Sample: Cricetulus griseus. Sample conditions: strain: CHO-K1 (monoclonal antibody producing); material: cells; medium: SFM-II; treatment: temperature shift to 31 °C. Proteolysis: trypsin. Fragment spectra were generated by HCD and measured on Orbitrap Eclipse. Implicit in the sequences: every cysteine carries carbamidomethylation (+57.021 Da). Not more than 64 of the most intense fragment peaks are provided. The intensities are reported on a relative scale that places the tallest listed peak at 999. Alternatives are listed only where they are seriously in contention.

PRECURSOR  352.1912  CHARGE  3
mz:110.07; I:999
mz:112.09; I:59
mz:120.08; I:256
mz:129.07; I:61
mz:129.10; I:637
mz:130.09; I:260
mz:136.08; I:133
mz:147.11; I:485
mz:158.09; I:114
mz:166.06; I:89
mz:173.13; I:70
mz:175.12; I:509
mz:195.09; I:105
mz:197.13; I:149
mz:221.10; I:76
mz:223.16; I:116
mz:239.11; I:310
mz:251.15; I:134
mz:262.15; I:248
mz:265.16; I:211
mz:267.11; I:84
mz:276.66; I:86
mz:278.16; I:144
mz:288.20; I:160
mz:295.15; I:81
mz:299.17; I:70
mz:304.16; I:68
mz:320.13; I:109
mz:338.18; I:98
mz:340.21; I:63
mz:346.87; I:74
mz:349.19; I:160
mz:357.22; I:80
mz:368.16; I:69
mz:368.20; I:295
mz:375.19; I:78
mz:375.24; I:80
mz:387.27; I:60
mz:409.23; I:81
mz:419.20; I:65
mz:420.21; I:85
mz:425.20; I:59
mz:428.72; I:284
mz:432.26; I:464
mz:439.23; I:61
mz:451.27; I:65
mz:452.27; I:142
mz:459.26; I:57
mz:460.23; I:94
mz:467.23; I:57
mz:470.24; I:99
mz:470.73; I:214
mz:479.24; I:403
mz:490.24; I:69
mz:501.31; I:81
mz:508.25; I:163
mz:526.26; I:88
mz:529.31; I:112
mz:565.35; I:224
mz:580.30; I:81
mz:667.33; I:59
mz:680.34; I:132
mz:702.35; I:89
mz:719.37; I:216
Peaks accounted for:
- imm H, 110.07
- imm R-NH3, 112.09
- y1-NH3, 158.09
- a2, 173.13
- y1, 175.12
- y2, 262.15
- y5^2+, 265.16
- b3, 338.18
- y3-H2O, 357.22
- y3, 375.24
- y4, 432.26
- b4, 439.23
- b5-H2O, 508.25
- b5, 526.26
- y5, 529.31
- b7, 680.34
Best hit: SLHTSPGLSR (secure)
Mods: none
Elemental formula: C44H75N15O15
Theoretical neutral mass: 1053.5567 Da
Matched intensity: 33%
Bonds covered: 7 of 9
Precursor neutral mass: 1053.552 Da
Termini: one end was not made by the enzyme